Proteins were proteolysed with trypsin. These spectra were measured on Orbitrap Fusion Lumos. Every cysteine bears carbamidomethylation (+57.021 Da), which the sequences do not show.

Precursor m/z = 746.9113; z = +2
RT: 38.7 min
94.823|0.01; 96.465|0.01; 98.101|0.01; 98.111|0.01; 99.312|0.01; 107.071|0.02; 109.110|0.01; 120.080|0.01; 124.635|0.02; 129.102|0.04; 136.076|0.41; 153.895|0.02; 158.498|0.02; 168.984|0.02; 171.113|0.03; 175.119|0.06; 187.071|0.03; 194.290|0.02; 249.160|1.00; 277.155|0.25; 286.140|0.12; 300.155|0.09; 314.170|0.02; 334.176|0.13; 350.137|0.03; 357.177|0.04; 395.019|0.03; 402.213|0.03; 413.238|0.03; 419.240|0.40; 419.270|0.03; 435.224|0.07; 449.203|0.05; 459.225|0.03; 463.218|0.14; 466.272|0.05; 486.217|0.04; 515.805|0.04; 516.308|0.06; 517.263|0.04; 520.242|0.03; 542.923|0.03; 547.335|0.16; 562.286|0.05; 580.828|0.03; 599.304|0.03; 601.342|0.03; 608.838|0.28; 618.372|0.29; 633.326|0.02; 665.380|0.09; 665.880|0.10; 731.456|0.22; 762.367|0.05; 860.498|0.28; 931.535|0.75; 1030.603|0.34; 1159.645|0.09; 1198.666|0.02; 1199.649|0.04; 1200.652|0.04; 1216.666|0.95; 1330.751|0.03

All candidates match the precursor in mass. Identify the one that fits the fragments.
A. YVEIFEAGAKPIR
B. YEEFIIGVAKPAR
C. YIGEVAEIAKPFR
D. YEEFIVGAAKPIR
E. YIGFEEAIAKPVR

C, peptide YIGEVAEIAKPFR. The number of matched b and y ions is 2 for A, 2 for B, 20 for C, 2 for D and 7 for E.

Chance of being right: 0.99
Matched peaks: 175.12 -> y1, 419.24 -> y3, 547.34 -> y4, 618.37 -> y5, 731.46 -> y6, 860.50 -> y7, 931.54 -> y8, 466.27 -> y8 2+, 1030.60 -> y9, 515.81 -> y9 2+, 1159.65 -> y10, 1216.67 -> y11, 608.84 -> y11 2+, 665.38 -> y12 2+, 277.16 -> b2, 334.18 -> b3, 463.22 -> b4, 562.29 -> b5, 633.33 -> b6, 762.37 -> b7, 402.21 -> y3-NH3, 601.34 -> y5-NH3, 1198.67 -> y11-H2O, 1199.65 -> y11-NH3, 249.16 -> a2, 435.22 -> a4, 171.11 -> internal IG, 187.07 -> internal GE, 286.14 -> internal GEV, 300.16 -> internal IGE, 314.17 -> internal AEI, 357.18 -> internal GEVA, 413.24 -> internal VAEI, 120.08 -> Imm-F, 136.08 -> Imm-Y, 665.88 -> y12 2+ M+1, 1200.65 -> y11-NH3 M+1